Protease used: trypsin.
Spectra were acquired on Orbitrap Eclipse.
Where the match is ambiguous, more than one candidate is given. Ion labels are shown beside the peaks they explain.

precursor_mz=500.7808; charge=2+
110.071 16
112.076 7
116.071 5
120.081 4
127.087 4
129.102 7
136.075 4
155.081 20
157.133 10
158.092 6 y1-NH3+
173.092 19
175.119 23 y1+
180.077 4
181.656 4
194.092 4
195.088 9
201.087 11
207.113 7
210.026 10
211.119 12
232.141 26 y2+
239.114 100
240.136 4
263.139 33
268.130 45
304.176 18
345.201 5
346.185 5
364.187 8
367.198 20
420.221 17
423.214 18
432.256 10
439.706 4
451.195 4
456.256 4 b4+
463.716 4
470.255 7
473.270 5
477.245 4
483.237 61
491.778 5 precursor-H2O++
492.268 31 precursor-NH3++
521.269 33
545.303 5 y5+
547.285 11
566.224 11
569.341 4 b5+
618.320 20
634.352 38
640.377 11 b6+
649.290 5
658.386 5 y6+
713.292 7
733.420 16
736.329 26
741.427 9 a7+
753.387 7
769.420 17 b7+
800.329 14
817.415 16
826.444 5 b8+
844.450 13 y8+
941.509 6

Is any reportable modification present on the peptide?
Modifications to report: none.

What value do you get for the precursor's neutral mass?
(m/z − 1.00728) × 2 = 999.547 Da.

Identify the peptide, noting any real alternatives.
#1 RGELLAEGR [secure]

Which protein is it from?
ESX-2 secretion system protein EccA2 (eccA2, P9WPH7), residues 318 to 326.

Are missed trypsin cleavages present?
1 missed, following R1.

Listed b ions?
b4, b5, b6, b7 and b8.